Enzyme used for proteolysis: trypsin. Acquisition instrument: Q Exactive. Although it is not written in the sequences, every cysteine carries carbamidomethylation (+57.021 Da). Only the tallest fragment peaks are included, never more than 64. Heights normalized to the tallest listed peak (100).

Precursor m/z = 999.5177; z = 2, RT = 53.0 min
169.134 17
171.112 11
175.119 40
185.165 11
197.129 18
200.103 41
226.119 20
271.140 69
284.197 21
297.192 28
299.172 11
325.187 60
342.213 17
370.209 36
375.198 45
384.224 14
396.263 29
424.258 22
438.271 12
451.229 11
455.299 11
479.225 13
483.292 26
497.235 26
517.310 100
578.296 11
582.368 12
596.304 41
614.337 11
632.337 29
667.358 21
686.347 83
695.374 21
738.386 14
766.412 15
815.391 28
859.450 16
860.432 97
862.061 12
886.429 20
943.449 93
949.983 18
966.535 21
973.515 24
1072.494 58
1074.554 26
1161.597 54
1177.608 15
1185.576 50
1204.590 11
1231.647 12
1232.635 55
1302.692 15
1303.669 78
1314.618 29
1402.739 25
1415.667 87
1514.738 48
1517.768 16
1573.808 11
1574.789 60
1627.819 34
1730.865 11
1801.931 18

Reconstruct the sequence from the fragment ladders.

At charge 2+, a precursor m/z of 999.5177 gives a neutral mass of 1997.021 Da.

y series, read from the C-terminus, starting from water plus a proton (19.018):
y1 175.119: +156.101 = R
y? 517.310: +342.191 = a gap, perhaps R + W
y? 632.337: +115.027 = tentatively D
y? 860.432: +228.095 = a gap, perhaps D + L/I, or E + V, or M + P, or N + N
y? 973.515: +113.083 = L/I
y? 1074.554: +101.039 = T
y? 1161.597: +87.043 = S
y? 1232.635: +71.038 = A
y? 1303.669: +71.034 = A
y? 1402.739: +99.070 = V
y? 1517.768: +115.029 = D
y? 1574.789: +57.021 = G
y? 1730.865: +156.076 = a gap, perhaps G + V
Taking the last y ion from MH+ leaves 267.16 = a stretch of undetermined residues

b series (read from the N-terminus; start 1.007, a proton):
b2 197.129: +196.122 = a gap, perhaps P + V
b? 325.187: +128.058 = a gap, perhaps Q, or A + G
b? 424.258: +99.071 = V
b? 596.304: +172.046 = a gap, perhaps D + G
b? 695.374: +99.070 = V
b? 766.412: +71.038 = A

Between the cleavages of b 197.129 and y 1730.865, by the precursor mass: 71.04 = A
Between the cleavages of b 325.187 and y 1730.865, by the precursor mass: 57.02 = G

These singly charged ions give only part of the sequence: [gap 196.122]AGVGDVAASTL[gap 228.095][gap 115.027][gap 342.191]R. Mass does not tell L from I, so L stands for either.

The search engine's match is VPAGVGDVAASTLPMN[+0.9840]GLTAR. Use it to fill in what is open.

Gap 196.122 -> VP (196.121)
Gap 228.095 -> PM (228.093)
Gap 115.027 -> N[+0.9840] (115.027)
Gap 342.191 -> GLTA (342.190)
The whole peptide comes to 1997.025 Da, against 1997.021 measured.

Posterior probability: 99%
Annotated peaks:
- 169.134: a2+
- 171.112: int. VA
- 175.119: y1+
- 197.129: b2+
- 226.119: int. PAG
- 297.192: a4+
- 325.187: b4+
- 396.263: a5+
- 424.258: b5+
- 497.235: int. PAGVGD
- 517.310: y5+
- 578.296: b7-H2O+
- 596.304: b7+
- 632.337: y6+
- 695.374: b8+
- 766.412: b9+
- 860.432: y8+
- 949.983: y20++
- 973.515: y9+
- 1074.554: y10+
- 1161.597: y11+
- 1232.635: y12+
- 1303.669: y13+
- 1402.739: y14+
- 1517.768: y15+
- 1574.789: y16+
- 1730.865: y18+